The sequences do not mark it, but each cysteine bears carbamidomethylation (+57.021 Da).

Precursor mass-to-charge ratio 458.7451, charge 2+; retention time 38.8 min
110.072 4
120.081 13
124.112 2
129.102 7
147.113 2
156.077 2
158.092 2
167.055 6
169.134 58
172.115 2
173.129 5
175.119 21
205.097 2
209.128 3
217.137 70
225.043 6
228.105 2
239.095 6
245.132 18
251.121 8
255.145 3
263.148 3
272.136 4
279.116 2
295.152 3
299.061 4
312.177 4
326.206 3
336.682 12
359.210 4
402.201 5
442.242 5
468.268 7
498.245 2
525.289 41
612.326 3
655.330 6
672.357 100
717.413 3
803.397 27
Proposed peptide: IMFGGVHR, probability 0.99
Elemental formula: C41H65N13O9S
Precursor mass error: +0.8 ppm
Bonds covered: 6 of 7
From protein: Ammonium-dependent carbamoyl phosphate synthetase (A0A0F7SR08)
Neutral mass: 915.476 Da
Residues the ladder does not order: G5-V6
Annotated peaks: 110.072 imm(H), 120.081 imm(F), 158.092 y1-NH3+, 175.119 y1+, 205.097 int FG, 217.137 a2+, 245.132 b2+, 251.121 int MF-CO, 263.148 y5++, 279.116 int MF, 295.152 y2-NH3+, 312.177 y2+, 336.682 y6++, 402.201 y7++, 468.268 y4+, 525.289 y5+, 655.330 y6-NH3+, 672.357 y6+, 803.397 y7+

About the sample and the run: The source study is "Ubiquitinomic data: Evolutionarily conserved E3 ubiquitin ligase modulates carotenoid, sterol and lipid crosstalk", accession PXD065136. The sample is from Phaffia rhodozyma. Recorded for this sample: strain: CBS 6938; genotype: wild type; material: cells; time: 12 h culture; extract: K-ε-GG ubiquitin remnant peptide enrichment. Digestion enzyme: trypsin. Acquired on Q Exactive HF-X with HCD.